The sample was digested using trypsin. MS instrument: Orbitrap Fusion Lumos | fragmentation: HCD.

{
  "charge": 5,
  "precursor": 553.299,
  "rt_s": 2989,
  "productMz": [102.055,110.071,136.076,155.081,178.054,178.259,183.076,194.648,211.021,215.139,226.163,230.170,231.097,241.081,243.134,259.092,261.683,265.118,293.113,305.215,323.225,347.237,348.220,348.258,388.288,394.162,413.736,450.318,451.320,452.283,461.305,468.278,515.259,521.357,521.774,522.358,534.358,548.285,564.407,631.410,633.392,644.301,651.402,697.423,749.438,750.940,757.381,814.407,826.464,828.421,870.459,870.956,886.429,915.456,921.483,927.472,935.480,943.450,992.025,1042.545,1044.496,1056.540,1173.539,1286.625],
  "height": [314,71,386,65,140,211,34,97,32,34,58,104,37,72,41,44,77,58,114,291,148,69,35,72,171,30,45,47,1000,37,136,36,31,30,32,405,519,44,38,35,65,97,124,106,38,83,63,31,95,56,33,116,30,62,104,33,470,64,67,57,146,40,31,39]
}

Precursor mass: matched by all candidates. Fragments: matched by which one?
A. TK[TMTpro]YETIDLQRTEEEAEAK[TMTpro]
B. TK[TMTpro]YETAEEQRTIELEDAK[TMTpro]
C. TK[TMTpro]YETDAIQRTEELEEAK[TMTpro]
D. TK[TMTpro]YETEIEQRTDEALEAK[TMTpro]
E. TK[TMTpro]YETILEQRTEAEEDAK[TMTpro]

(C)
b and y ions matched: 10 for A, 8 for B, 15 for C, 10 for D and 9 for E.

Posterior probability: 99%
What each peak is: 102.055 (immonium E) | 136.076 (immonium Y) | 215.139 (internal EL-CO) | 226.163 (y1^2) | 231.097 (internal ET) | 241.081 (internal EE-H2O) | 243.134 (internal EL) | 259.092 (internal EE) | 261.683 (y2^2) | 265.118 (internal YE-CO) | 293.113 (internal YE) | 305.215 (intact tag) | 394.162 (internal YET) | 413.736 (b4^2) | 451.320 (y1) | 515.259 (internal QRTE) | 521.774 (b6^2) | 522.358 (y2) | 534.358 (b2) | 548.285 (b7-H2O^2) | 633.392 (y3-H2O) | 651.402 (y3) | 697.423 (b3) | 826.464 (b4) | 870.956 (b12^2) | 935.480 (b13^2) | 992.025 (b14^2) | 1042.545 (b6) | 1056.540 (b15^2)